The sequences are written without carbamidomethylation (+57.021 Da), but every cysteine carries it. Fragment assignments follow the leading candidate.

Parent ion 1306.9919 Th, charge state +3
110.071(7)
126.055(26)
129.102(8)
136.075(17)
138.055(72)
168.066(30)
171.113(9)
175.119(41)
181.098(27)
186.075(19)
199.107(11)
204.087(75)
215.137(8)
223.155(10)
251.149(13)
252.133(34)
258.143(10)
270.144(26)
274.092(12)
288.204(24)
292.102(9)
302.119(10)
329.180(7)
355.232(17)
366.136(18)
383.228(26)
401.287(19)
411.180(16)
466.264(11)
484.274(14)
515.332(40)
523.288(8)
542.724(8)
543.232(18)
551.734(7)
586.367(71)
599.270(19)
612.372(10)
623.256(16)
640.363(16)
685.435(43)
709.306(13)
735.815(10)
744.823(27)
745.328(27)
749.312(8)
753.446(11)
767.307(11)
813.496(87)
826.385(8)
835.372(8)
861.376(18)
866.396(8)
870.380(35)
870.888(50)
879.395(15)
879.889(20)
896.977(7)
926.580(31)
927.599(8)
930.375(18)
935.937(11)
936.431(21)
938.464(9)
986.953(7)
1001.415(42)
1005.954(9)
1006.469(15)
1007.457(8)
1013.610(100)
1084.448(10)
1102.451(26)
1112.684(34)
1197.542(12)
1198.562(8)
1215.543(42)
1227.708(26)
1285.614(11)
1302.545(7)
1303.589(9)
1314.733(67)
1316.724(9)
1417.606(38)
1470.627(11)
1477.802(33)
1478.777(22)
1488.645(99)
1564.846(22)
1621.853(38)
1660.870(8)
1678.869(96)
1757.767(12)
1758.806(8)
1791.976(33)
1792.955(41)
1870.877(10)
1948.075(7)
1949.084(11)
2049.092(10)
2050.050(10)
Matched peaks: immonium H = 110.07, immonium Y = 136.08, internal IG = 171.11, y1 = 175.12, internal PT-H2O = 181.10, internal PT = 199.11, internal TL = 215.14, a2 = 223.16, b2 = 251.15, internal APT-H2O = 252.13, internal TGV = 258.14, internal APT = 270.14, y2 = 288.20, internal SIQ = 329.18, internal PTAI = 383.23, y3 = 401.29, b3 = 411.18, internal PTAIT = 484.27, y4 = 515.33, b10-H2O²⁺ = 542.72, b10²⁺ = 551.73, y5 = 586.37, b11-H2O²⁺ = 599.27, b5 = 623.26, y6 = 685.44, b13²⁺ = 709.31, b14-H2O²⁺ = 735.82, b14²⁺ = 744.82, b14²⁺ iso1 = 745.33, b7-H2O = 749.31, b7 = 767.31, y7 = 813.50, b17-H2O²⁺ = 870.38, b17-H2O²⁺ iso1 = 870.89, b17²⁺ = 879.40, b17²⁺ iso1 = 879.89, y8 = 926.58, b8 = 930.38, b18²⁺ = 935.94, b18²⁺ iso1 = 936.43, b9 = 1001.42, b20-H2O²⁺ = 1005.95, y9 = 1013.61, b10-H2O = 1084.45, b10 = 1102.45, y10 = 1112.68, b11-H2O = 1197.54, b11 = 1215.54, y11 = 1227.71, y12 = 1314.73, b13 = 1417.61, b14-H2O = 1470.63, y13 = 1477.80, b14 = 1488.65, y14 = 1564.85, y15 = 1621.85, y16-H2O = 1660.87, y16 = 1678.87, b17 = 1757.77, y17 = 1791.98, b18 = 1870.88, y19 = 1948.08, y19 iso1 = 1949.08, y20 = 2049.09
Sequence: HICPDGSYATLSDAPTAITGVIGGSYSDVSIQVANLLR (confidence 0.99)
Theoretical neutral mass: 3917.9469 Da; Error: +1.8 ppm; Bonds covered: 30 of 37; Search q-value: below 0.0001; Protein match: Metabotropic glutamate receptor 2 (Grm2, Q14BI2); Position in protein: 119-156; Protein's organism: Mus musculus; Order not shown by the fragments: H1-I2, P4-D5, G6-S7, S12-D13, P15-A17, G20-V21

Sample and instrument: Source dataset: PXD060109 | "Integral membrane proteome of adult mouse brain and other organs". Sample origin: Mus musculus. Sample conditions: genotype: wild type; material: forebrain; extract: integral membrane fraction (carbonate-extracted); time: adult. Protein cleavage by trypsin.